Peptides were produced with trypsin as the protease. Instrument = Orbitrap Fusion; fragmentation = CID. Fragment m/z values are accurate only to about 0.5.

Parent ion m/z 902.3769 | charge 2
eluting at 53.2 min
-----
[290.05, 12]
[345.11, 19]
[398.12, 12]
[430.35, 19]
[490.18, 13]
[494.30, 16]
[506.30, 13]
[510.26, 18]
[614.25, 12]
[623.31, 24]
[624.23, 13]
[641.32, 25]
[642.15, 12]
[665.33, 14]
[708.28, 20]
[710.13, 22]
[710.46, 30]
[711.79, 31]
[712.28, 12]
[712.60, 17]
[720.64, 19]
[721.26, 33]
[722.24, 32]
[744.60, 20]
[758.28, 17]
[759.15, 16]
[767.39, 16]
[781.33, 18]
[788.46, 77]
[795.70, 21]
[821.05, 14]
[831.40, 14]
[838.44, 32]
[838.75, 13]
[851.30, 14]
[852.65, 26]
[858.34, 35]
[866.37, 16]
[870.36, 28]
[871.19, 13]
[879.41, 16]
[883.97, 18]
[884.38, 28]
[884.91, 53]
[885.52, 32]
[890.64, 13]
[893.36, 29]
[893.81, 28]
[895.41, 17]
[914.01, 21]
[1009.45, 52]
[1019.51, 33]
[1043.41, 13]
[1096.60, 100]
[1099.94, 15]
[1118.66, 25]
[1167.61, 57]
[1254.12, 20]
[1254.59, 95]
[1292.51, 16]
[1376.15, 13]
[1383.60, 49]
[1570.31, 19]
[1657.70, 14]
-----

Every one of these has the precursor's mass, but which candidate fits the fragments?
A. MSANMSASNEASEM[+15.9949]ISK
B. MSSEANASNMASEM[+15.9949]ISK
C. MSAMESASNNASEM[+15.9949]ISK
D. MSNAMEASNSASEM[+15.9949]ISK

C
Looking at matched b and y ions, we get 8 for A, 7 for B, 16 for C and 6 for D.

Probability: 99%
Assigned peaks: 1096.60: y10, 1254.59: y12, 1167.61: y11, 1009.45: y9, 1383.60: y13, 710.46: y6, 893.36: precursor-H2O 2+, 623.31: y5, 708.28: b7, 781.33: y7, 895.41: y8, 1292.51: b13-H2O, 494.30: y4, 1657.70: b16, 624.23: y5 M+1, 290.05: b3